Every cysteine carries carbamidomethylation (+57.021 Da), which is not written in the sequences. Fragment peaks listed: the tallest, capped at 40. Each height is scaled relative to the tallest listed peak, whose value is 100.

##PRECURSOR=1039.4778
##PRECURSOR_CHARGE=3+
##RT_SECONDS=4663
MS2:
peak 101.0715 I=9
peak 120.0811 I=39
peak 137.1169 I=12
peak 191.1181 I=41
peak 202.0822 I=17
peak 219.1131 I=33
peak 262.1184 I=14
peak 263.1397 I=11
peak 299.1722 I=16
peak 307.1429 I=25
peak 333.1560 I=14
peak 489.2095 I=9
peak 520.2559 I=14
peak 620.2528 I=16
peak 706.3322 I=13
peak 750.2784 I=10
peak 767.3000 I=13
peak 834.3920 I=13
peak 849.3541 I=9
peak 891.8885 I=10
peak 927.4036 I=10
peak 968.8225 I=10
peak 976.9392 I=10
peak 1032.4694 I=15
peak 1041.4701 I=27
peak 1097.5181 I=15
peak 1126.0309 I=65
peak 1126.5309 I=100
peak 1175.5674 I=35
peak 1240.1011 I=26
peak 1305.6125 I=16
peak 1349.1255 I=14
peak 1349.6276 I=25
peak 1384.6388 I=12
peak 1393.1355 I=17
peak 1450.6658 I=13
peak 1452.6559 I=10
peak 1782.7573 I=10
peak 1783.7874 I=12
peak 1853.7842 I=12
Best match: AFNSSMEVGIQVASEDLCSEKQWNVCK
Confidence: secure
Mods: only the fixed ones | Chemical formula: C131H206N36O46S3 | Intensity explained: 84% | Backbone bonds with an ion: 15 of 26 | From protein: Acyl-coenzyme A thioesterase 11 (ACOT11, Q8WXI4) | Organism: Homo sapiens | Precursor neutral mass: 3115.412 Da
Fragment assignments: 307.1429 (y2+) | 520.2559 (y4+) | 706.3322 (y5+) | 834.3920 (y6+) | 1782.7573 (y14+) | 891.8885 (y14++) | 1853.7842 (y15+) | 927.4036 (y15++) | 976.9392 (y16++) | 1097.5181 (y18++) | 1126.0309 (y19++) | 1175.5674 (y20++) | 1240.1011 (y21++) | 1305.6125 (y22++) | 1349.1255 (y23++) | 219.1131 (b2+) | 333.1560 (b3+) | 767.3000 (b7+) | 1032.4694 (y17-NH3++) | 489.2095 (b5-H2O+) | 620.2528 (b6-H2O+) | 750.2784 (b7-NH3+) | 849.3541 (b8-NH3+) | 191.1181 (a2+) | 202.0822 (internal NS) | 262.1184 (internal FN) | 299.1722 (internal GIQ) | 101.0715 (immonium Q) | 120.0811 (immonium F) | 1126.5309 (y19++ isotope) | 1349.6276 (y23++ isotope)

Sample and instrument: Sample species: Homo sapiens. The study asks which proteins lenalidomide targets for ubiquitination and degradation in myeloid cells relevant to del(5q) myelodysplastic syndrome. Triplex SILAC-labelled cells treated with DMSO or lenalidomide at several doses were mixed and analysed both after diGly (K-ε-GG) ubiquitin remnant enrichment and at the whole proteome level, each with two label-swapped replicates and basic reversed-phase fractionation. Experimental condition: extract: whole proteome; method: triplex SILAC (light/medium/heavy), basic reversed-phase fractionation, Q Exactive; silac mix: light DMSO, medium lenalidomide 1 uM, heavy lenalidomide 10 uM; fraction: 09. Digestion of the proteins employed trypsin. Fragmented using HCD.